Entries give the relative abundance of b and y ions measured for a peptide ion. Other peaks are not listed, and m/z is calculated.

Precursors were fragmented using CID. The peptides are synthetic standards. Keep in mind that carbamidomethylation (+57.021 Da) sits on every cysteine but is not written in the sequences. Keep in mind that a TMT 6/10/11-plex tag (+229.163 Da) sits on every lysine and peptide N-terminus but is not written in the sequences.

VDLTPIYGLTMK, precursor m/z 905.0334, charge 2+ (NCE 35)
329.2386 / 100 [b1],
376.2757 / 210 [y1],
444.2656 / 719 [b2],
471.2700 / 20 [y6(2+)],
507.3162 / 120 [y2],
557.3496 / 300 [b3],
576.3384 / 20 [y8(2+)],
608.3639 / 160 [y3],
626.8622 / 10 [y9(2+)],
658.3973 / 759 [b4],
683.4043 / 50 [y10(2+)],
721.4479 / 50 [y4],
740.9178 / 20 [y11(2+)],
755.4501 / 20 [b5],
778.4694 / 220 [y5],
868.5341 / 180 [b6],
941.5328 / 170 [y6],
1031.5974 / 90 [b7],
1054.6168 / 30 [y7],
1088.6189 / 60 [b8],
1151.6696 / 999 [y8],
1201.7030 / 50 [b9],
1252.7173 / 230 [y9],
1302.7506 / 30 [b10],
1365.8013 / 350 [y10],
1433.7911 / 60 [b11],
1480.8282 / 150 [y11]

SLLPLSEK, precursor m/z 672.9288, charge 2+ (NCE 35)
317.2022 / 90 [b1],
376.2757 / 170 [y1],
401.7472 / 10 [y5(2+)],
430.2863 / 350 [b2],
505.3183 / 60 [y2],
514.8313 / 90 [y7(2+)],
543.3704 / 779 [b3],
592.3503 / 110 [y3],
640.4232 / 20 [b4],
705.4344 / 30 [y4],
753.5072 / 50 [b5],
802.4872 / 999 [y5],
840.5392 / 30 [b6],
915.5712 / 160 [y6],
969.5818 / 80 [b7],
1028.6553 / 80 [y7]

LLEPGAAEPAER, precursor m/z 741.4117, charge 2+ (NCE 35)
343.2543 / 210 [b1],
456.3383 / 240 [b2],
472.2514 / 490 [y4],
585.3809 / 809 [b3],
601.2940 / 20 [y5],
672.3311 / 40 [y6],
682.4337 / 10 [b4],
800.3897 / 40 [y8],
810.4922 / 70 [b6],
881.5294 / 100 [b7],
897.4424 / 999 [y9],
1010.5720 / 500 [b8],
1026.4851 / 160 [y10],
1139.5691 / 220 [y11],
1178.6619 / 10 [b10],
1307.7045 / 80 [b11]

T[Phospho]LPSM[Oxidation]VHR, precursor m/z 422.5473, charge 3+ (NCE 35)
156.5926 / 80 [y2(2+)],
175.1190 / 290 [y1],
206.1268 / 40 [y3(2+)],
279.6445 / 140 [y4(2+)],
312.1779 / 420 [y2],
323.1605 / 50 [y5(2+)],
371.6869 / 999 [y6(2+)],
411.1842 / 879 [b1],
524.2683 / 539 [b2],
546.2615 / 290 [b7(2+)],
558.2817 / 280 [y4],
621.3210 / 30 [b3],
645.3137 / 250 [y5],
708.3531 / 60 [b4],
742.3665 / 30 [y6],
855.3885 / 60 [b5],
954.4569 / 40 [b6]

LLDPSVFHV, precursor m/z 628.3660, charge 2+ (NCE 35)
255.1452 / 120 [y2],
343.2543 / 20 [b1],
402.2136 / 90 [y3],
456.3383 / 20 [b2],
501.2820 / 30 [y4],
569.8265 / 350 [b8(2+)],
571.3653 / 999 [b3],
668.4180 / 20 [b4],
685.3668 / 669 [y6],
755.4501 / 40 [b5],
854.5185 / 220 [b6],
913.4778 / 10 [y8],
1001.5869 / 430 [b7]

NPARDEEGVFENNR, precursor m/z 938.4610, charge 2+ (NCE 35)
289.1619 / 40 [y2],
344.2131 / 180 [b1],
403.2048 / 230 [y3],
441.2659 / 20 [b2],
512.3030 / 50 [b3],
521.2618 / 20 [b7(2+)],
532.2474 / 50 [y4],
549.7725 / 10 [b8(2+)],
599.3067 / 60 [b9(2+)],
604.7626 / 10 [y10(2+)],
668.4041 / 160 [b4],
672.8409 / 70 [b10(2+)],
679.3158 / 90 [y5],
682.8131 / 20 [y11(2+)],
718.3317 / 20 [y12(2+)],
737.3622 / 130 [b11(2+)],
766.8580 / 390 [y13(2+)],
778.3842 / 20 [y6],
783.4311 / 999 [b5],
794.3837 / 120 [b12(2+)],
835.4057 / 829 [y7],
851.4052 / 180 [b13(2+)],
912.4736 / 440 [b6],
964.4483 / 290 [y8],
1041.5162 / 579 [b7],
1093.4908 / 819 [y9],
1098.5377 / 50 [b8],
1197.6061 / 150 [b9],
1208.5178 / 240 [y10],
1344.6746 / 90 [b10],
1364.6189 / 10 [y11],
1473.7172 / 390 [b11],
1532.7089 / 40 [y13],
1587.7600 / 70 [b12],
1701.8030 / 190 [b13]

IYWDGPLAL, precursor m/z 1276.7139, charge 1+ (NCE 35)
506.3176 / 80 [b2],
692.3969 / 90 [b3],
771.4036 / 10 [y7],
807.4238 / 999 [b4],
864.4453 / 130 [b5],
934.4669 / 30 [y8],
961.4981 / 20 [b6],
1074.5822 / 230 [b7],
1145.6193 / 509 [b8]

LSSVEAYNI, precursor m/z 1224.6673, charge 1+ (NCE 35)
343.2543 / 10 [b1],
430.2863 / 60 [b2],
517.3184 / 140 [b3],
616.3867 / 210 [b4],
745.4293 / 689 [b5],
816.4664 / 819 [b6],
882.4203 / 10 [y8],
979.5298 / 999 [b7],
1093.5728 / 719 [b8]

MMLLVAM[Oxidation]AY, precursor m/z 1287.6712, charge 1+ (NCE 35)
361.2107 / 20 [b1],
492.2512 / 170 [b2],
605.3353 / 380 [b3],
718.4193 / 749 [b4],
817.4877 / 999 [b5],
888.5248 / 889 [b6],
927.4678 / 10 [y8],
1035.5602 / 539 [b7],
1106.5973 / 749 [b8]

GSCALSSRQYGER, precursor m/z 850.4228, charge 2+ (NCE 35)
304.1616 / 29 [y2],
374.2237 / 29 [b2],
524.2463 / 176 [y4],
534.2543 / 88 [b3],
548.2807 / 59 [y9(2+)],
583.7993 / 59 [y10(2+)],
605.2914 / 176 [b4],
652.3049 / 176 [y5],
663.8146 / 59 [y11(2+)],
670.3350 / 29 [b10(2+)],
698.8456 / 88 [b11(2+)],
707.3306 / 176 [y12(2+)],
718.3755 / 294 [b5],
763.3669 / 999 [b12(2+)],
805.4075 / 470 [b6],
808.4060 / 59 [y6],
982.4701 / 59 [y8],
1048.5406 / 206 [b8],
1166.5913 / 59 [y10],
1176.5992 / 59 [b9],
1339.6626 / 59 [b10],
1396.6841 / 59 [b11],
1525.7267 / 529 [b12]

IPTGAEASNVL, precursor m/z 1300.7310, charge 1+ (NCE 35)
440.3070 / 10 [b2],
541.3547 / 40 [b3],
598.3762 / 40 [b4],
669.4133 / 90 [b5],
798.4559 / 280 [b6],
869.4930 / 220 [b7],
956.5250 / 170 [b8],
958.4840 / 879 [y10],
1070.5680 / 569 [b9],
1169.6364 / 999 [b10]

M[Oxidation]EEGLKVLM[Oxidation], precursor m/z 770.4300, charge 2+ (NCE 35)
279.1373 / 10 [y2],
377.2056 / 60 [b1],
378.2057 / 20 [y3],
506.2482 / 170 [b2],
517.8095 / 10 [y7(2+)],
581.8307 / 220 [b6(2+)],
582.3308 / 50 [y8(2+)],
631.3649 / 639 [b7(2+)],
635.2908 / 150 [b3],
687.9070 / 999 [b8(2+)],
692.3123 / 80 [b4],
735.4636 / 90 [y4],
805.3963 / 60 [b5],
848.5477 / 30 [y5],
905.5692 / 190 [y6],
1034.6117 / 110 [y7],
1162.6542 / 30 [b6],
1163.6543 / 80 [y8],
1261.7227 / 20 [b7]